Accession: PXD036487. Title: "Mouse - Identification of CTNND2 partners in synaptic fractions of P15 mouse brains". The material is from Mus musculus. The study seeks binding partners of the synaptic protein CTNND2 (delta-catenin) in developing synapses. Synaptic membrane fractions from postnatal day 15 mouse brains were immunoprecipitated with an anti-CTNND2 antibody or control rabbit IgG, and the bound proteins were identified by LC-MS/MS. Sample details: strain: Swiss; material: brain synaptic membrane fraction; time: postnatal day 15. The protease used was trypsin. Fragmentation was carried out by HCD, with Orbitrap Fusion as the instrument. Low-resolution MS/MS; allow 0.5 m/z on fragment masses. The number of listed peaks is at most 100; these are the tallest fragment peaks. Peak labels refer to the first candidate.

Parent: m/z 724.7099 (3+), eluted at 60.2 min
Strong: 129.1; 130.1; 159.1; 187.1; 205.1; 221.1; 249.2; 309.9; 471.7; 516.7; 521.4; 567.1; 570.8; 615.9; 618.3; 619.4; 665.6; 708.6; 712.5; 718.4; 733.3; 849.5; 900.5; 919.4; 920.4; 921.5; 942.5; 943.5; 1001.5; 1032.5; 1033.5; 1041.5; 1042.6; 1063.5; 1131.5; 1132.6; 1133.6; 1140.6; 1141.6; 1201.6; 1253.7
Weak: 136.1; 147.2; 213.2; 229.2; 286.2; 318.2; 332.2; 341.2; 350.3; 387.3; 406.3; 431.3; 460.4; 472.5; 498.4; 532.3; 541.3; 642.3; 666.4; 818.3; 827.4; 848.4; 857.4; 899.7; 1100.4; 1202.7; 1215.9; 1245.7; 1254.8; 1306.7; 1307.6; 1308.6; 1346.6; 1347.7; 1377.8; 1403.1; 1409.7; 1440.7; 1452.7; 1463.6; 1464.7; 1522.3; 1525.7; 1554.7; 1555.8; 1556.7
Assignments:
- 147.2: y1 +K
- 406.3: y3 +KM
- 618.3: y5 +PD
- 309.9: y5^2
- 733.3: y6 +D
- 919.4: y7 +W
- 460.4: y7^2
- 1032.5: y8 +I
- 516.7: y8^2
- 1131.5: y9 +V
- 615.9: y10^2 +V
- 708.6: y12^2 +AD
- 249.2: b5^2
- 827.4: b9
- 942.5: b10 +D
- 471.7: b10^2
- 1041.5: b11 +V
- 521.4: b11^2
- 1140.6: b12 +V
- 570.8: b12^2
- 1253.7: b13 +I
- 1554.7: b15 +WD
- 129.1: y1-H2O
- 159.1: imm W
- 619.4: y5 iso1
- 920.4: y7 iso1
- 943.5: b10 iso1
- 1033.5: y8 iso1
- 1042.6: b11 iso1
- 1141.6: b12 iso1
- 1254.8: b13 iso1
- 1555.8: b15 iso1
Peptide matches: {"GRIAVGSDADVVIWDPDKMK": "99%"}
Calculated monoisotopic mass: 2171.1045 Da | Share of listed intensity explained: 59% | Protein: Dihydropyrimidinase-related protein 1 (Crmp1, P97427) | Taxon: Mus musculus | Order not fixed by the main ion series: G1-V5, G6-D8, P16-D17, K18-M19